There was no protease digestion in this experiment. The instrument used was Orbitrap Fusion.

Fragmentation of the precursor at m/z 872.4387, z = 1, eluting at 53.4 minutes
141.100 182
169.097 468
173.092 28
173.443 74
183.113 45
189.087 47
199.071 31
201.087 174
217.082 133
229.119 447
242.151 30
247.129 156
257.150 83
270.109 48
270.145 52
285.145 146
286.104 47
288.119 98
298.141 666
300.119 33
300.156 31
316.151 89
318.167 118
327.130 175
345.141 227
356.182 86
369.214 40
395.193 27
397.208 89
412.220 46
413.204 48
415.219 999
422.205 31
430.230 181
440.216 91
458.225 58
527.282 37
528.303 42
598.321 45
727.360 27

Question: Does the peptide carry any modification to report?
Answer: Modifications to report: none.

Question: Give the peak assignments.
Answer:
mz,ion
247.13,y2
318.17,y3
415.22,y4
528.30,y5
217.08,b2
288.12,b3
345.14,b4
458.23,b5
229.12,y2-H2O
300.16,y3-H2O
397.21,y4-H2O
327.13,b4-H2O
440.22,b5-H2O
189.09,a2
430.23,a5
169.10,internal PA
173.09,internal EA-CO
201.09,internal EA
242.15,internal AGL
298.14,internal PAE

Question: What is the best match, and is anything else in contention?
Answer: SEAGLPAEV (confidence 99%)

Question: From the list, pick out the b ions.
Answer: b2, b3, b4 and b5.

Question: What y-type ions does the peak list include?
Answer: y2, y3, y4 and y5.

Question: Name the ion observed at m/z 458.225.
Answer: mz=458.225; ion=b5; description=the first 5 residues (SEAGL), charge 1+

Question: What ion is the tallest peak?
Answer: mz=415.219; ion=y4; description=the last 4 residues (PAEV), charge 1+